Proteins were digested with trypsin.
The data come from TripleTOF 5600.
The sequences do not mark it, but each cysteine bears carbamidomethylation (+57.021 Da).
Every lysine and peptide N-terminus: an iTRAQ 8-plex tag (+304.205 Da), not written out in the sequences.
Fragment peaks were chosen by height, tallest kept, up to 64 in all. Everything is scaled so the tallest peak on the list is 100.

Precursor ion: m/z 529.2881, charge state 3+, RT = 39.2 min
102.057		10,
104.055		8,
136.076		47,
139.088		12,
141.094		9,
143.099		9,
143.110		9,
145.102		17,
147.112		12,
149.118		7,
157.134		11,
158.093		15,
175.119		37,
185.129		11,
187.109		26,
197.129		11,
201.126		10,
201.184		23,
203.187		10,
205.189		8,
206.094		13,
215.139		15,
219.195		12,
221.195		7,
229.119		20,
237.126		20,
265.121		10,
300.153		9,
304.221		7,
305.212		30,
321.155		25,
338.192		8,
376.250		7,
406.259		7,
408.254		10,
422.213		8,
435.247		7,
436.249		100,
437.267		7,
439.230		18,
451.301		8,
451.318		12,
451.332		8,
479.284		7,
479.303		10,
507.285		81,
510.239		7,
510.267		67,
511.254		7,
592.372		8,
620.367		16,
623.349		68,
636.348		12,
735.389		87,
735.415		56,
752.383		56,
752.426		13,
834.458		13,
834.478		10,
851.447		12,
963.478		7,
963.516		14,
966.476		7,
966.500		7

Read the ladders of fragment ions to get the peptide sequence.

Given a precursor m/z of 529.2881 and a charge of 3+, the neutral mass equals 1584.842 Da.

Reading from the C-terminal end, the y series starts at water plus a proton (19.018):
y1 175.119: +156.101 = R
y3 439.230: +264.111 = possibly T + Y (order not shown)
y4 510.267: +71.037 = A
y5 623.349: +113.082 = L/I
y6 752.383: +129.034 = E
y7 851.447: +99.064 = V
How far from the last y ion to MH+? 734.40 = a gap of unknown composition

The b series is read from the N-terminus and starts from a proton (1.007):
b1 436.249: +435.242 = M with the terminal +304.21
b2 507.285: +71.036 = A
b3 620.367: +113.082 = L/I
b4 735.389: +115.022 = D
b6 963.516: +228.127 = possibly D + L/I, or E + V (order not shown)

The steps fix MALDVELA<264.111>R, where a mass stands for residues that they leave open. L is written for L/I.

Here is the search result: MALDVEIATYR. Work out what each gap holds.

- TY: calculated 264.111, observed 264.111
Calculated mass 1584.849 Da; observed 1584.842 Da.

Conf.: very high
Annotation: immonium M 104.06, immonium Y 136.08, internal-AL-28 157.13, y1-17 158.09, y1 175.12, internal-AL 185.13, internal-LD 229.12, internal-ALD 300.15, cleaved tag 305.21, y2-17 321.16, a1 408.25, b1 436.25, y3 439.23, a2 479.30, b2 507.29, y4 510.27, a3 592.37, b3 620.37, y5 623.35, b4 735.39, y6 752.38, b5 834.48, y7 851.45, b6 963.52, y8 966.50